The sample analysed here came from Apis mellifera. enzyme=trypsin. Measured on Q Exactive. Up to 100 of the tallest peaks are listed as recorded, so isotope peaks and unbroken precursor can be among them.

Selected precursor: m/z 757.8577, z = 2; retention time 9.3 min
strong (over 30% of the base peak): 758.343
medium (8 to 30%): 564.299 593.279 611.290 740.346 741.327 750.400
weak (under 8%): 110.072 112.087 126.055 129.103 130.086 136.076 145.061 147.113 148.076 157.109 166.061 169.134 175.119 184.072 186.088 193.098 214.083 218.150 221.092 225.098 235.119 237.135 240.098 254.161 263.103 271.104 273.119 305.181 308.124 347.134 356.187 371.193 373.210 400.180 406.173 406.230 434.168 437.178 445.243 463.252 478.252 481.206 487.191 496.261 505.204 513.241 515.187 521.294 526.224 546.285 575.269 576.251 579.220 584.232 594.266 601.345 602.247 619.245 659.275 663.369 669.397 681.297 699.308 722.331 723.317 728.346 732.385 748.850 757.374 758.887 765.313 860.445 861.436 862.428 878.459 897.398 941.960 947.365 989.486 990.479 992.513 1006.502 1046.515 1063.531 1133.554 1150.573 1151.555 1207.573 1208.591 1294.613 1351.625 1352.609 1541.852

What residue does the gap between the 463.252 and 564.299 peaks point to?
Delta = 101.047; match: threonine (T) (residue mass 101.048).

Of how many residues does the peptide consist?
It contains 16 residues.

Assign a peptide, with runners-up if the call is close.
YGSGSGQQSVTGTSAK
Confidence: high
Alternatives: n/a

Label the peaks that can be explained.
750.400 = y8+, 564.299 = y6+, 136.076 = imm. Y, 878.459 = y9+, 1063.531 = y11+, 463.252 = y5+, 663.369 = y7+, 221.092 = b2+, 861.436 = y9-NH3+, 305.181 = y3+, 129.103 = y1-H2O+, 1150.573 = y12+, 147.113 = y1+, 1046.515 = y11-NH3+, 406.230 = y4+, 218.150 = y2+, 989.486 = y10-NH3+, 130.086 = y1-NH3+, 732.385 = y8-H2O+, 193.098 = a2+, 860.445 = y9-H2O+, 546.285 = y6-H2O+, 308.124 = b3+, 273.119 = int. SGQ, 619.245 = b7-H2O+, 1294.613 = y14+, 445.243 = y5-H2O+, 347.134 = b4-H2O+, 765.313 = b8+, 1133.554 = y12-NH3+, 434.168 = b5-H2O+, 748.850 = p-H2O++

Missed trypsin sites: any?
No, none.

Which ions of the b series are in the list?
b2, b3 and b8.

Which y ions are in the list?
y1, y2, y3, y4, y5, y6, y7, y8, y9, y11, y12 and y14.